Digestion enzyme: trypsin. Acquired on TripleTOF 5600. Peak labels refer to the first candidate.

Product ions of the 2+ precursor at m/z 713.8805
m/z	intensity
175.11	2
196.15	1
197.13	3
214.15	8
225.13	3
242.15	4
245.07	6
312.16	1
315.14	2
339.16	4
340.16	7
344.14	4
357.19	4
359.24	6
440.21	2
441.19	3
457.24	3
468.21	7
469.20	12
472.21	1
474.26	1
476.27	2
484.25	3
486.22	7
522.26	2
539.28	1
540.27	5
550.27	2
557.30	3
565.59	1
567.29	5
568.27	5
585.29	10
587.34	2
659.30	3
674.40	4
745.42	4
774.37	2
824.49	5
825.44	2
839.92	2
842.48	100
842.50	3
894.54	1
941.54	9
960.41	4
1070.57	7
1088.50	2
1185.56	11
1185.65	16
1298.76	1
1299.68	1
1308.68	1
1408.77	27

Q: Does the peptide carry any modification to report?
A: Negative.

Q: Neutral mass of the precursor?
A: Neutral mass = 2 × (m/z − 1.00728) = 1425.746 Da.

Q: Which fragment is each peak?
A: 359.24 (y3); 474.26 (y4); 587.34 (y5); 745.42 (y7); 842.48 (y8); 941.54 (y9); 1070.57 (y10); 242.15 (b2); 486.22 (b4); 585.29 (b5); 457.24 (y4-NH3); 825.44 (y8-NH3); 225.13 (b2-NH3); 339.16 (b3-H2O); 468.21 (b4-H2O); 469.20 (b4-NH3); 567.29 (b5-H2O); 568.27 (b5-NH3); 214.15 (a2); 197.13 (internal VP)

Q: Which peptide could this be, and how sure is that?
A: QLDEVPASIDALR
Confidence: firm

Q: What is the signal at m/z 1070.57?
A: That's y10 at m/z 1070.57, in other words the last 10 residues (EVPASIDALR), charge 1+.

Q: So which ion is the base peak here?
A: The signal at m/z 842.48 corresponds to y8, namely the last 8 residues (PASIDALR), charge 1+.

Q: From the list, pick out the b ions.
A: b2, b4 and b5.

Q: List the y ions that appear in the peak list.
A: y3, y4, y5, y7, y8, y9 and y10.